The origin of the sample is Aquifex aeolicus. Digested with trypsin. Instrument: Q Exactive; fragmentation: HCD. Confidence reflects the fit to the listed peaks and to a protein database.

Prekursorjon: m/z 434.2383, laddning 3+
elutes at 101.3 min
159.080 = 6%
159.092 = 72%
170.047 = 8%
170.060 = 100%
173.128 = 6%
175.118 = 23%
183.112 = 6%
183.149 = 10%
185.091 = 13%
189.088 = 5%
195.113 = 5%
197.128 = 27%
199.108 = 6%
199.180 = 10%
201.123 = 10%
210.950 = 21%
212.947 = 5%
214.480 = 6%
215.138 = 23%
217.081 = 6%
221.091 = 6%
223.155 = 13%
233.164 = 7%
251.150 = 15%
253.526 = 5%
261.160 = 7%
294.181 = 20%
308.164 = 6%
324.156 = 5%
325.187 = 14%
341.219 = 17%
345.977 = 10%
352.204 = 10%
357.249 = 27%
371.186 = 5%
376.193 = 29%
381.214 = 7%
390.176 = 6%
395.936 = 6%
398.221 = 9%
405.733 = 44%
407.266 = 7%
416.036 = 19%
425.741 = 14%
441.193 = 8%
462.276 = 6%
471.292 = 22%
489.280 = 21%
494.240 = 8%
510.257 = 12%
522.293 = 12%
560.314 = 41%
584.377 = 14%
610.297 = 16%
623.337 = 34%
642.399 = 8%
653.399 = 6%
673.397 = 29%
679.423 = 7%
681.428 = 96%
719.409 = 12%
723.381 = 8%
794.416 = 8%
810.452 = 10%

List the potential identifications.
ETFIHLALNSR - very strong

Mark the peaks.
175.118: y1
376.193: y3
398.221: int. FIH
405.733: y7^2
462.276: y8^2
489.280: y4
560.314: y5
610.297: b5-H2O
673.397: y6
723.381: b6-H2O
794.416: b7-H2O
810.452: y7